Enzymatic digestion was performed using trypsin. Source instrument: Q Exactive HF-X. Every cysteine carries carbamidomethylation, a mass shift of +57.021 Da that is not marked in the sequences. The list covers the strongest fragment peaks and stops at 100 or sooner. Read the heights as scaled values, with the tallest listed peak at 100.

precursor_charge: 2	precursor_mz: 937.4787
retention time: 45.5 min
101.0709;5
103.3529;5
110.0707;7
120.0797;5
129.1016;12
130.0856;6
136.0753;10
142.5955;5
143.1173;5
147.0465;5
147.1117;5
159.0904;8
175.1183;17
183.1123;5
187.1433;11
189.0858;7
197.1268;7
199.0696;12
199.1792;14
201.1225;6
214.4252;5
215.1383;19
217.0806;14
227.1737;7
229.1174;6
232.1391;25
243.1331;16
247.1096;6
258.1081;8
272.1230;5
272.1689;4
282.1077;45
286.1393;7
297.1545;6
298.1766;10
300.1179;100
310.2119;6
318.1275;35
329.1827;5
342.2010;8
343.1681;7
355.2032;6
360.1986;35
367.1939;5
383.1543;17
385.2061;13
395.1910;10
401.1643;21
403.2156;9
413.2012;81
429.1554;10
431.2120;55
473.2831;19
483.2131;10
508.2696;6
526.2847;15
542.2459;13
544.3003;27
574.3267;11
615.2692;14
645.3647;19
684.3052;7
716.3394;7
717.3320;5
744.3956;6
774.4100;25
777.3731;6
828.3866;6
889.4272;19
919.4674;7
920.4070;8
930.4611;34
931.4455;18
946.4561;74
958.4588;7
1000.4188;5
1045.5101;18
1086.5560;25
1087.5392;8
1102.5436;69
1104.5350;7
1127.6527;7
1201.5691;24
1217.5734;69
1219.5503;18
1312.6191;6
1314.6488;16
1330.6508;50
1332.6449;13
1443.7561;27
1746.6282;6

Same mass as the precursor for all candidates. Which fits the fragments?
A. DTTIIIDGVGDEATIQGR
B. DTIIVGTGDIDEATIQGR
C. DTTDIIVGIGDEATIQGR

Final answer: A, DTTIIIDGVGDEATIQGR.

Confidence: near certain
Ion assignments: 175.12 = y1 +R, 232.14 = y2 +G, 360.20 = y3 +Q, 473.28 = y4 +I, 574.33 = y5 +T, 645.36 = y6 +A, 774.41 = y7 +E, 889.43 = y8 +D, 946.46 = y9 +G, 1045.51 = y10 +V, 1102.54 = y11 +G, 1217.57 = y12 +D, 1330.65 = y13 +I, 1443.76 = y14 +I, 217.08 = b2 +DT, 318.13 = b3 +T, 431.21 = b4 +I, 544.30 = b5 +I, 343.17 = y3-NH3, 199.07 = b2-H2O, 300.12 = b3-H2O, 413.20 = b4-H2O, 526.28 = b5-H2O, 189.09 = a2, 403.22 = a4, 187.14 = int TI-CO, 197.13 = int TI-H2O, 199.18 = int II-CO, 201.12 = int ID-CO, 215.14 = int TI, 227.17 = int II, 229.12 = int ID, 272.12 = int DGV, 286.14 = int IDG, 342.20 = int IID, 385.21 = int IDGV, 401.16 = int VGDE, 101.07 = immonium Q